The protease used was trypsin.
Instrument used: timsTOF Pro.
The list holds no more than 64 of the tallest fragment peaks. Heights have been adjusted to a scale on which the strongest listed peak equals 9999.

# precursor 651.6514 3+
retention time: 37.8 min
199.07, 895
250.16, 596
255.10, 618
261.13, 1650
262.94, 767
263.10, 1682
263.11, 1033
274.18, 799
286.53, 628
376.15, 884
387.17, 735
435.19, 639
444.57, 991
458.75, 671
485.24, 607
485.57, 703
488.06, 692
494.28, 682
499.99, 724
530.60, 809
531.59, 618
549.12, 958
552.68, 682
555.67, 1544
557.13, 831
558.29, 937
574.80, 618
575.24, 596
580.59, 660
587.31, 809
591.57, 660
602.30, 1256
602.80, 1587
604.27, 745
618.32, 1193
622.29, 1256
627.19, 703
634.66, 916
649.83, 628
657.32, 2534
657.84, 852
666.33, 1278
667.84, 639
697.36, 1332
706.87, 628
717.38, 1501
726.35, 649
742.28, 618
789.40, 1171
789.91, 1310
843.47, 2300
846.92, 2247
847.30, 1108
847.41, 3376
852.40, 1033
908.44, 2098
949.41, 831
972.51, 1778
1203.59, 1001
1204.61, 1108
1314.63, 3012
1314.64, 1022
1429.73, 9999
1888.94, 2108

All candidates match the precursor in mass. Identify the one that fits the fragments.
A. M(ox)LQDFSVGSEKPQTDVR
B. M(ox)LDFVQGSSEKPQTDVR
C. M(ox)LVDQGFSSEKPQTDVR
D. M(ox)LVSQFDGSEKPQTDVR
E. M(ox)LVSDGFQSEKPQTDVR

B, peptide M(ox)LDFVQGSSEKPQTDVR. Count of matched b and y ions: 6 for A, 12 for B, 6 for C, 6 for D and 7 for E.

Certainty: 99%
Identified fragments: 261.13 = b2 | 274.18 = y2 | 376.15 = b3 | 558.29 = b5-CH4SO | 602.30 = y11²⁺ | 602.80 = y11²⁺ iso1 | 604.27 = b5-H2O | 618.32 = y5 | 622.29 = b5 | 657.32 = y12-H2O²⁺ | 666.33 = y12²⁺ | 697.36 = y6-H2O | 706.87 = y13-H2O²⁺ | 789.40 = y14²⁺ | 843.47 = y7 | 846.92 = y15²⁺ | 847.41 = y15²⁺ iso1 | 972.51 = y8 | 1203.59 = y11 | 1314.63 = y12-NH3